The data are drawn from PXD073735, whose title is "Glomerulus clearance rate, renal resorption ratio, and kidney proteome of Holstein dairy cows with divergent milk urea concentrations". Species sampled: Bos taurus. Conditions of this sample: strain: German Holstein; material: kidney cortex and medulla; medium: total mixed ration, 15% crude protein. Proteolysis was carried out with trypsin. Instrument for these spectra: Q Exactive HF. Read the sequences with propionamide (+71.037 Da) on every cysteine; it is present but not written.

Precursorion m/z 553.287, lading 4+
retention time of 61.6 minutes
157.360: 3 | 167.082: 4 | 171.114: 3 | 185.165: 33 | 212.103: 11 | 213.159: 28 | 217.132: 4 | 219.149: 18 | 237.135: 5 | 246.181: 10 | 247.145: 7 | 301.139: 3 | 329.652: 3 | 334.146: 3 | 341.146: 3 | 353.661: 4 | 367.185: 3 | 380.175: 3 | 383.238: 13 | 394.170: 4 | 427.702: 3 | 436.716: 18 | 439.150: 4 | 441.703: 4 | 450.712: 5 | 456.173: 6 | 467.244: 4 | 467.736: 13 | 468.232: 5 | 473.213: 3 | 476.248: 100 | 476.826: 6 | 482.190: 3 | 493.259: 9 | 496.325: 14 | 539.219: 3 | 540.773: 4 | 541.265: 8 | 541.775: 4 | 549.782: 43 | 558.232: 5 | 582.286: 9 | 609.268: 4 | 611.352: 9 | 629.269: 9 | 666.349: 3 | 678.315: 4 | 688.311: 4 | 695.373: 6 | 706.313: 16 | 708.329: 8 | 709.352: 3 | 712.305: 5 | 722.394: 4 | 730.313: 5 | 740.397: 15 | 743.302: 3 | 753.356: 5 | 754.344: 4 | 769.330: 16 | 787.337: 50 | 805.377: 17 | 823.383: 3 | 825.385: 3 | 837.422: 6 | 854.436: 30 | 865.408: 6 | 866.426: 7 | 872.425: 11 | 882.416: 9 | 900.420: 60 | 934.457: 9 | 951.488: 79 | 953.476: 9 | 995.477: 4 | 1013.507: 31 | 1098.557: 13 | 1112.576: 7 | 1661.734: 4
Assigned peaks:
476.248 y8++
951.488 y8+
900.420 b9+
787.337 b8+
549.782 y9++
185.165 LV-CO internal
1013.507 b10+
854.436 y7+
213.159 LV internal
219.149 VF-CO internal
706.313 PNEDLH internal
769.330 b8-H2O+
740.397 y6+
496.325 y4+
467.736 y8-NH3++
1098.557 y9+
383.238 y3+
872.425 a9+
212.103 PN internal
246.181 y2+
629.269 b6+
934.457 y8-NH3+
882.416 b9-H2O+
611.352 y5+
541.265 y9-NH3++
247.145 VF internal
1112.576 b11+
456.173 PNED internal
730.313 b7+
712.305 b7-H2O+
558.232 b5+
237.135 HV internal
450.712 b9++
467.244 y8-H2O++
441.703 b9-H2O++
540.773 y9-H2O++
394.170 b8++
341.146 PNE internal
171.114 GI internal
Peptide: FTDHGATGILVFPNEDLHVK 99%
Modified residues: none | Chemical formula: C101H152N26O30 | Theoretical neutral mass: 2209.1168 Da | Explained intensity: 78% | Bonds covered: 14 of 19 | Taxon: Bos taurus | Neutral mass: 2209.119 Da | Peptide ends: one end was not made by the enzyme